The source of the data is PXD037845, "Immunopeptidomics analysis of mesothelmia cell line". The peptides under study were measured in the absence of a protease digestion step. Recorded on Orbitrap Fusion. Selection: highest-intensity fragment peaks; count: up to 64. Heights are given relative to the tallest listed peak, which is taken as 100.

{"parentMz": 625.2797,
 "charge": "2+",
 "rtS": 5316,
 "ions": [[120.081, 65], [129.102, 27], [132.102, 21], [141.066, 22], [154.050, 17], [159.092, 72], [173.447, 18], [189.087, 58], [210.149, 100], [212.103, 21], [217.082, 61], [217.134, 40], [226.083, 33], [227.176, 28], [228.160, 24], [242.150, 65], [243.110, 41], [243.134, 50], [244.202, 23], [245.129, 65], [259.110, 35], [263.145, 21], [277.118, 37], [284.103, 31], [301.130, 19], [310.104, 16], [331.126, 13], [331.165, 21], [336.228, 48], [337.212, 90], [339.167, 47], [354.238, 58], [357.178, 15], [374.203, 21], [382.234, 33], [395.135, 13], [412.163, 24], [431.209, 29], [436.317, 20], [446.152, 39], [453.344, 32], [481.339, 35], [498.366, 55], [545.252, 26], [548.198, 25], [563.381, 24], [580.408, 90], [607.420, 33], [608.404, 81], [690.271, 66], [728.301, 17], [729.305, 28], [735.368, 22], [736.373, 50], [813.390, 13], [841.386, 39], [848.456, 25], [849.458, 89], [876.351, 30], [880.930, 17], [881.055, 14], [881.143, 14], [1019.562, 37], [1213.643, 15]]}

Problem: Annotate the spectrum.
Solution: y1 (132.10) | y3 (374.20) | b2 (217.08) | b3 (331.13) | b4 (446.15) | b6 (690.27) | b7 (876.35) | y2-H2O (242.15) | y2-NH3 (243.13) | y3-NH3 (357.18) | a2 (189.09) | internal PFW (431.21) | internal PFWN (545.25) | imm. F (120.08) | imm. W (159.09)

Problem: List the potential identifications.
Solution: SENDPFWNQL (high, 99%)

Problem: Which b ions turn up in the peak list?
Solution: b2, b3, b4, b6 and b7.

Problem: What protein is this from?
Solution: Dymeclin (DYM, Q7RTS9), residues 27 to 36.

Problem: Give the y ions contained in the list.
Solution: y1 and y3.